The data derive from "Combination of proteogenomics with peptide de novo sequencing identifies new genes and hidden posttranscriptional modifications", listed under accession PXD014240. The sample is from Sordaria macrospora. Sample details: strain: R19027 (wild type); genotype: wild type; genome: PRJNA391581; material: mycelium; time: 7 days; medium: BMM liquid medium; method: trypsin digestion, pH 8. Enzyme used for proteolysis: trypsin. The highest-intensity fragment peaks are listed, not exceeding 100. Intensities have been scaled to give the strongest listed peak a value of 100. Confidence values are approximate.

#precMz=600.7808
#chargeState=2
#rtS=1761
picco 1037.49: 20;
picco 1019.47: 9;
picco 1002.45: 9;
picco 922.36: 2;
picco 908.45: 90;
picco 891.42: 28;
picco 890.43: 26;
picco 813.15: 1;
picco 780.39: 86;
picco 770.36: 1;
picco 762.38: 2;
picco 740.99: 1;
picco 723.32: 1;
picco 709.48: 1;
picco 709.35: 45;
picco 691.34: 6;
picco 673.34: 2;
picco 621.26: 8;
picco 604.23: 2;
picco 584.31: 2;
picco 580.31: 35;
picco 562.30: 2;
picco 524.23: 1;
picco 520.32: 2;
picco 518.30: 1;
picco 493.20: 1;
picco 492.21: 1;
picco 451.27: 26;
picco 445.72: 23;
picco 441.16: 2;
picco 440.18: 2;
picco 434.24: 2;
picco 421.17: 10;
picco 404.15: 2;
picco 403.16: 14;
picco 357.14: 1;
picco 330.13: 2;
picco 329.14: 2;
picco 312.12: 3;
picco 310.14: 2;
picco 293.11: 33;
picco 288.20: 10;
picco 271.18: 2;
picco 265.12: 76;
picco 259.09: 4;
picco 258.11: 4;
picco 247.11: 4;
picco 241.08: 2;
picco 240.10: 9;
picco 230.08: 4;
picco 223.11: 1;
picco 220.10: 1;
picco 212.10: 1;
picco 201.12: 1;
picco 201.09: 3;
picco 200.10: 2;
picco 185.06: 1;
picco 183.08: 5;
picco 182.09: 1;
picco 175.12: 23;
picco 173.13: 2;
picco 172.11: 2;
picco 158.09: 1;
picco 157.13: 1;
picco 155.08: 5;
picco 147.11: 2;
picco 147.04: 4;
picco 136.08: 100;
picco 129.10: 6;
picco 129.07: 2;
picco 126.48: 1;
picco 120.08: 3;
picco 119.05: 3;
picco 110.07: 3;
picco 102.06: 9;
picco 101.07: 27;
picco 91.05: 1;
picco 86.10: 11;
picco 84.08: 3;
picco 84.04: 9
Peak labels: y1 +R at 175.12 | y2 +L at 288.20 | y3 +Y at 451.27 | y4 +E at 580.31 | y5 +E at 709.35 | y6 +A at 780.39 | y7 +Q at 908.45 | y8 +E at 1037.49 | b2 +YE at 293.11 | b3 +Q at 421.17 | b4 +A at 492.21 | y1-NH3 at 158.09 | y2-NH3 at 271.18 | y3-NH3 at 434.24 | y4-H2O at 562.30 | y5-H2O at 691.34 | y6-H2O at 762.38 | y7-H2O at 890.43 | y7-NH3 at 891.42 | y7-H2O 2+ at 445.72 | y8-H2O at 1019.47 | b3-H2O at 403.16 | b3-NH3 at 404.15 | b5-NH3 at 604.23 | a2 at 265.12 | int QA-CO at 172.11 | int AE-H2O at 183.08 | int QA at 200.10 | int AE at 201.09 | int EQ-H2O at 240.10 | int EE-H2O at 241.08 | int EQ at 258.11 | int EE at 259.09 | int AEE-H2O at 312.12 | int EQA at 329.14 | int AEE at 330.13 | L/I immonium at 86.10 | Q immonium at 101.07 | E immonium at 102.06 | Y immonium at 136.08
Proposed peptide: YEQAEEYLR
How sure: 0.99
Modifications: none | Chemical formula: C53H77N13O19 | Monoisotopic mass: 1199.5459 Da | Source protein: Luciferase-like domain-containing protein (SMACR_08553, A0A8S9A1G6) | Protein positions: 172-180 | Species: Sordaria macrospora